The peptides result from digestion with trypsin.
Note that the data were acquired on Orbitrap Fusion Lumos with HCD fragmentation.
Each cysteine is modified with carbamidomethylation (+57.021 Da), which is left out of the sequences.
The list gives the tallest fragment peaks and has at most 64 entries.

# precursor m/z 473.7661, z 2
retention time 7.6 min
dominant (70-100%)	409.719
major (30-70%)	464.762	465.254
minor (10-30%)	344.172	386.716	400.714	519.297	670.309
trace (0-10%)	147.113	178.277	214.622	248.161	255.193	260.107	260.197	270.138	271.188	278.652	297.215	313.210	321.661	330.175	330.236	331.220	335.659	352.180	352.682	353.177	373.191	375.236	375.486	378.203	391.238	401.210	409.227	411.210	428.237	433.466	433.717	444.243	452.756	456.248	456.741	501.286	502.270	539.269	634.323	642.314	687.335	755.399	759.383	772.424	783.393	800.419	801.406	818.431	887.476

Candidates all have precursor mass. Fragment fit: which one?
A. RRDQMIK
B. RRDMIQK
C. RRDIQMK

Which one? A, RRDQMIK. Matched ions (b and y): 12 for A, 7 for B and 7 for C.

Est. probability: 0.99
Marked peaks: 147.113 y1+; 260.197 y2+; 391.238 y3+; 519.297 y4+; 634.323 y5+; 313.210 b2+; 428.237 b3+; 278.652 b4++; 687.335 b5+; 344.172 b5++; 800.419 b6+; 400.714 b6++; 501.286 y4-H2O+; 502.270 y4-NH3+; 411.210 b3-NH3+; 539.269 b4-NH3+; 270.138 b4-NH3++; 670.309 b5-NH3+; 335.659 b5-NH3++; 783.393 b6-NH3+; 772.424 a6+; 464.762 precursor-H2O++; 465.254 precursor-NH3++; 260.107 internal QM; 373.191 internal QMI